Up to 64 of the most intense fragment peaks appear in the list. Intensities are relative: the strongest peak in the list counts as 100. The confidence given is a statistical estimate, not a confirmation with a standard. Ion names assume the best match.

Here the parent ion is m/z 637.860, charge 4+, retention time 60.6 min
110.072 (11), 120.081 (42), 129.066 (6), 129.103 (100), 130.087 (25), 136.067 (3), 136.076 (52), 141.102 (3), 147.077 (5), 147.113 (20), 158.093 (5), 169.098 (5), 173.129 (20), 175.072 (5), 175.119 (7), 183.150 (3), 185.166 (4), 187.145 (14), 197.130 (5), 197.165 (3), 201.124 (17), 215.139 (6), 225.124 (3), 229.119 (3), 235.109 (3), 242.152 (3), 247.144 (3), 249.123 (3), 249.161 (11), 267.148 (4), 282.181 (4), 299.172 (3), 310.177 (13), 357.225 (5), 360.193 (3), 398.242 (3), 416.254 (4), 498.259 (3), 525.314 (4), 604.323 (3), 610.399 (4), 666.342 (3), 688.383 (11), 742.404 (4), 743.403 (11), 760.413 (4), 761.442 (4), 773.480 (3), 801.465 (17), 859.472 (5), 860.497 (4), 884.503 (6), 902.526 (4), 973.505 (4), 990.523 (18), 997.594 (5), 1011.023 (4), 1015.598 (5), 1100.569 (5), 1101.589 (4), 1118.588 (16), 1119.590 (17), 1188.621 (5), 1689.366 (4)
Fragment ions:
immonium F 120.081
y1-H2O 129.103
y1-NH3 130.087
immonium Y 136.076
a2 147.077
y1 147.113
b2 175.072
int(LPA) 282.181
y2 310.177
int(ISR) 357.225
b4-H2O 398.242
b4 416.254
y4 604.323
y5 760.413
y6 859.472
y7-NH3 973.505
y7 990.523
y8 1118.588
y8 13C 1119.590
Candidate peptides:
#1 SSKISRLPAYLTIQMVRFFYK (90%)
Modified residues: none; Calculated monoisotopic mass: 2547.4036 Da; Backbone bonds with an ion: 9 of 20; Measured neutral mass: 2547.411 Da

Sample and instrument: The sample material stems from Homo sapiens. For digestion, trypsin was used. The spectra were recorded with HCD fragmentation.